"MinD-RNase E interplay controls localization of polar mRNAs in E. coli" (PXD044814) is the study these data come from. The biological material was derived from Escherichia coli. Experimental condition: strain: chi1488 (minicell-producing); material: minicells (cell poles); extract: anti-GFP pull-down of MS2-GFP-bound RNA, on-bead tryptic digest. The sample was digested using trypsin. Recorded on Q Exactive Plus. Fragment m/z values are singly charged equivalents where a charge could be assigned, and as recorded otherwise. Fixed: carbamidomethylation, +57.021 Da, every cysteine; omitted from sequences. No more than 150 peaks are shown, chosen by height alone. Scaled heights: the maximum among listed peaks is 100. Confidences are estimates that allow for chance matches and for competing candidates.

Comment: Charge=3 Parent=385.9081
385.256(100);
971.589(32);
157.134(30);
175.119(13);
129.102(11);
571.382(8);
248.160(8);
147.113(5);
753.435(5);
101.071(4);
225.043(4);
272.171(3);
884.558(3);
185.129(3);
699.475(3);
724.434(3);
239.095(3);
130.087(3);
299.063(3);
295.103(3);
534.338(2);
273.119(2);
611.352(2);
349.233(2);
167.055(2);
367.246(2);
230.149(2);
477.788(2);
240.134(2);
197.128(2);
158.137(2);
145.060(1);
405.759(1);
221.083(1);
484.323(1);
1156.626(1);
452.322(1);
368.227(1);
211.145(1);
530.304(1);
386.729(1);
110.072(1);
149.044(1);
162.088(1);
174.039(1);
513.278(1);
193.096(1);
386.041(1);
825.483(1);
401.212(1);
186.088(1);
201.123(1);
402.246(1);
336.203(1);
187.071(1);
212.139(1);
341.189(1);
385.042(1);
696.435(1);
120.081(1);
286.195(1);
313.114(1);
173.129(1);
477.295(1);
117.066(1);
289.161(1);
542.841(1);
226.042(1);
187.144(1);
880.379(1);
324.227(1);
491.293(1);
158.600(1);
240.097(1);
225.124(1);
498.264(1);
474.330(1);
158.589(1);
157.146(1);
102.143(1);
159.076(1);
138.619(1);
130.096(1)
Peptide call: AISGQKPLITK
ID confidence: confident
Runners-up: none
Modified residues: none; Molecular formula: C52H94N14O15; Monoisotopic mass: 1154.7023 Da; Bonds covered: 8 of 10; Specificity: one end was not made by the enzyme
Fragment annotation:
* 101.071 = Q immonium
* 117.066 = int SG-CO
* 129.102 = y(1)-H2O+
* 130.087 = y(1)-NH3+
* 145.060 = int SG
* 147.113 = y(1)+
* 157.134 = a(2)+
* 158.137 = a(2)+ iso1
* 173.129 = int IS-CO
* 185.129 = b(2)+
* 186.088 = int GQ
* 201.123 = int IS
* 211.145 = int PL
* 230.149 = y(2)-H2O+
* 248.160 = y(2)+
* 273.119 = int SGQ
* 286.195 = y(5)++
* 324.227 = int PLI
* 401.212 = int SGQK
* 405.759 = y(7)-NH3++
* 452.322 = int KPLI
* 474.330 = y(4)+
* 477.295 = y(9)-H2O++
* 477.788 = y(9)-NH3++
* 542.841 = y(10)++
* 571.382 = y(5)+
* 699.475 = y(6)+
* 884.558 = y(8)+
* 971.589 = y(9)+